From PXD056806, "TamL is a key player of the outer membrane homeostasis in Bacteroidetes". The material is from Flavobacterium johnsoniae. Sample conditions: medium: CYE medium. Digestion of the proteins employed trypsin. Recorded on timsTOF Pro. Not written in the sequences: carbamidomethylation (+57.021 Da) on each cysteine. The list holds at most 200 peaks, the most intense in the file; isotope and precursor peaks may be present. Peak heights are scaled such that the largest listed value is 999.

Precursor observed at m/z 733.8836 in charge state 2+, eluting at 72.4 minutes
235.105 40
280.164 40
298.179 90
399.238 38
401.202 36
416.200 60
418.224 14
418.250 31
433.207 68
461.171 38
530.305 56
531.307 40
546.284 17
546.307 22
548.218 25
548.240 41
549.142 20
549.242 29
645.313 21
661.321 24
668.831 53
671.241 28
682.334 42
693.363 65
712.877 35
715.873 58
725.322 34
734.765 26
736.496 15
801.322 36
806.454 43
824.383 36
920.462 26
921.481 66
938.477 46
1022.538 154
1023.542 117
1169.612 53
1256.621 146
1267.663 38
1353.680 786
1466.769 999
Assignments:
530.305 → y4
693.363 → y5 +Y
806.454 → y6 +L
921.481 → y7 +D
1022.538 → y8 +T
1169.612 → y9 +F
1256.621 → y10 +S
1353.680 → y11 +P
298.179 → b3 +IPS
546.284 → b5 +FT
661.321 → b6 +D
668.831 → y11-NH3^2
280.164 → b3-H2O
1466.769 → precursor
433.207 → PSFT internal
548.240 → PSFTD internal
531.307 → y4 13C
549.242 → PSFTD internal 13C
1023.542 → y8 13C
Ranking: {"IPSFTDLYLNQR": 0.99}
Modified residues: none
Monoisotopic mass: 1465.7565 Da
Explained intensity: 79%
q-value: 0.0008
Precursor neutral mass: 1465.753 Da
Stretches of unproven order: L9-R12